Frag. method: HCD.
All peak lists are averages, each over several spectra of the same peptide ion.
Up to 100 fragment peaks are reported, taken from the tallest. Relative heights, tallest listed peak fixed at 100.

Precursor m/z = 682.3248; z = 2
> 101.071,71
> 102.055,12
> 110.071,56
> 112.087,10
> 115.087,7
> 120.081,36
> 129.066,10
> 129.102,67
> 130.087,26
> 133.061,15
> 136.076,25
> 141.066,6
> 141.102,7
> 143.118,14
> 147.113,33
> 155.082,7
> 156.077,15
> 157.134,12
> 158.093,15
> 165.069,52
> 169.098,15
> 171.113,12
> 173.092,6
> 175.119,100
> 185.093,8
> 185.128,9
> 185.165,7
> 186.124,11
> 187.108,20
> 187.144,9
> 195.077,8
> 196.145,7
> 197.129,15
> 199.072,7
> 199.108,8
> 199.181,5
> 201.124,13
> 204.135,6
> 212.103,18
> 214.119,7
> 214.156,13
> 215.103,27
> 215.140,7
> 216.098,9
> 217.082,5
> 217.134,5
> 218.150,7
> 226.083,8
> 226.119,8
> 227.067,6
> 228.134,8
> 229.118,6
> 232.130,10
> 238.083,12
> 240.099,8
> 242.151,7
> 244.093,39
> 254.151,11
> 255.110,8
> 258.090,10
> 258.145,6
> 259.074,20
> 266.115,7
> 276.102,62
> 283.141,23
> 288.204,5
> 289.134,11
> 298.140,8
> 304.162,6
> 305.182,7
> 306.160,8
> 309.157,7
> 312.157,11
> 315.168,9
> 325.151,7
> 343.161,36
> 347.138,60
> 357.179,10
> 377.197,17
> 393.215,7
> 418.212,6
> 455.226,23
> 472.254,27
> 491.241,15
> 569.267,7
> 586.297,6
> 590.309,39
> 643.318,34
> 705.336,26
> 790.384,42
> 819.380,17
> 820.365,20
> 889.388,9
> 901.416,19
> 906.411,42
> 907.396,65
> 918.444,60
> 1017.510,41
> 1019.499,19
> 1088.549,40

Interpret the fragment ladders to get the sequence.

Precursor m/z = 682.3248, charge = 2+, neutral mass = 1362.635 Da.

y ladder, read from the C-terminal end, beginning with water plus a proton (19.018):
y1 175.119: +156.101 = R
y2 304.162: +129.043 = E
y4 472.254: +168.092 = possibly A + P
y5 586.297: +114.043 = N
y6 643.318: +57.021 = G
y7 790.384: +147.066 = F
y8 918.444: +128.060 = Q
y9 1017.510: +99.066 = V
y10 1088.549: +71.039 = A
The gap from the last y ion to the whole peptide (MH+) is 275.09, which corresponds to possibly M(+15.99) + Q

The b ladder begins at 1.007 (a proton) and is read from the N-terminus:
b2 276.102: +275.095 = possibly M(+15.99) + Q
b3 347.138: +71.036 = A

Reading, N- to C-terminus: {275.095}AVQFGN{168.092}ER (unresolved stretches are given as masses).

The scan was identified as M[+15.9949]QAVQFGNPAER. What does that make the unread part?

275.095 = M[+15.9949]Q (calculated 275.094)
168.092 = PA (calculated 168.090)
Whole peptide: calculated 1362.635 Da, measured 1362.635.

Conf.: secure
Fragment annotation:
175.119	y1
304.162	y2
472.254	y4
586.297	y5
643.318	y6
790.384	y7
918.444	y8
1017.510	y9
1088.549	y10
276.102	b2
347.138	b3
158.093	y1-NH3
455.226	y4-NH3
569.267	y5-NH3
901.416	y8-NH3
212.103	b2-CH4SO
258.090	b2-H2O
259.074	b2-NH3
283.141	b3-CH4SO
298.140	PAE internal
101.071	imm Q
102.055	imm E
112.087	imm R-NH3
120.081	imm F